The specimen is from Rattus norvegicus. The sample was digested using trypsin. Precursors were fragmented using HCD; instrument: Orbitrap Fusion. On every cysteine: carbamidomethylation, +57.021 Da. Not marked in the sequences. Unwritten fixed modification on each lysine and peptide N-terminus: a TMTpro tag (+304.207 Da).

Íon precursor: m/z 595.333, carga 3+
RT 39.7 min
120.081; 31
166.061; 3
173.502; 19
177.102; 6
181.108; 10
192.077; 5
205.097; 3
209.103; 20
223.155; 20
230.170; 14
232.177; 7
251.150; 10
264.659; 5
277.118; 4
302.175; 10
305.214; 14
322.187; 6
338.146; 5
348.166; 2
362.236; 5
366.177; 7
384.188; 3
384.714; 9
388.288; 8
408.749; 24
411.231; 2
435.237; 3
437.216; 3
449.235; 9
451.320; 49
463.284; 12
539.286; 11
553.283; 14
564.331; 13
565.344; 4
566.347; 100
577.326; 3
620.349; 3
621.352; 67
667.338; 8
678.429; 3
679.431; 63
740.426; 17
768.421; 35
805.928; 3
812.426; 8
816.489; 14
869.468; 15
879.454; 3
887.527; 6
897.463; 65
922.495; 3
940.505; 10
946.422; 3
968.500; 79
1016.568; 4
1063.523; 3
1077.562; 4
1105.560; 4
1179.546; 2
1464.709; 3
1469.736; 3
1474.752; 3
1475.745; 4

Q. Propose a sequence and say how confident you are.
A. GTTGFEAHIDK (prob. 99%)

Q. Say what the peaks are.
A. 451.320 (y1), 566.347 (y2), 679.431 (y3), 816.489 (y4), 408.749 (y4++), 887.527 (y5), 1016.568 (y6), 362.236 (b1), 463.284 (b2), 564.331 (b3), 621.352 (b4), 768.421 (b5), 897.463 (b6), 968.500 (b7), 1105.560 (b8), 553.283 (b8++), 667.338 (b10++), 879.454 (b6-H2O), 740.426 (a5), 869.468 (a6), 940.505 (a7), 1077.562 (a8), 177.102 (int(GF-CO)), 181.108 (int(AH-CO)), 205.097 (int(GF)), 209.103 (int(AH)), 223.155 (int(HI-CO)), 251.150 (int(HI)), 277.118 (int(FE)), 322.187 (int(AHI)), 338.146 (int(EAH)), 366.177 (int(HID)), 437.216 (int(AHID)), 120.081 (imm F), 305.214 (tag ion)

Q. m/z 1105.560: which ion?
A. The ion b8 gives the peak at m/z 1105.560; it corresponds to the first 8 residues (GTTGFEAH), charge 1+.